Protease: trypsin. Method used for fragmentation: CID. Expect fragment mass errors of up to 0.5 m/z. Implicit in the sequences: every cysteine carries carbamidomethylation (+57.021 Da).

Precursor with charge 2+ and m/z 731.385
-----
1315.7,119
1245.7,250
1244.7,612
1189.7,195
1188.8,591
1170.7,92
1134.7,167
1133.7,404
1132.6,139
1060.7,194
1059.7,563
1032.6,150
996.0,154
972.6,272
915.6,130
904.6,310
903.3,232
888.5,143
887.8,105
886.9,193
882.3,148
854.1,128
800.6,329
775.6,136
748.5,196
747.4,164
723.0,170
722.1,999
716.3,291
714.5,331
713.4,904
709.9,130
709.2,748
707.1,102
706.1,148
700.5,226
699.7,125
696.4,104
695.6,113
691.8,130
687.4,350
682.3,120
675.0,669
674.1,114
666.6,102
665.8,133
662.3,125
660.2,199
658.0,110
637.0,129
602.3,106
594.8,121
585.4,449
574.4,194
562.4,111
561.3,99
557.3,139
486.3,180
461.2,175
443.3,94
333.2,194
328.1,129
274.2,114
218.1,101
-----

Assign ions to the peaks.
- 218.1: y2
- 333.2: y3
- 461.2: y4
- 574.4: y5
- 687.4: y6
- 800.6: y7
- 915.6: y8
- 972.6: y9
- 1059.7: y10
- 1188.8: y11
- 675.0: y12^2
- 274.2: b2
- 662.3: b6
- 888.5: b8
- 1244.7: b11
- 1315.7: b12
- 443.3: y4-H2O
- 557.3: y5-NH3
- 1170.7: y11-H2O
- 722.1: p-H2O^2
- 1060.7: y10+i
- 1189.7: y11+i
- 1245.7: b11+i

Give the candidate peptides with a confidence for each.
LCESGDIIIKDAK (0.99)

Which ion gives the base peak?
m/z 722.1 is assigned as p-H2O^2, that is, the whole peptide after loss of water.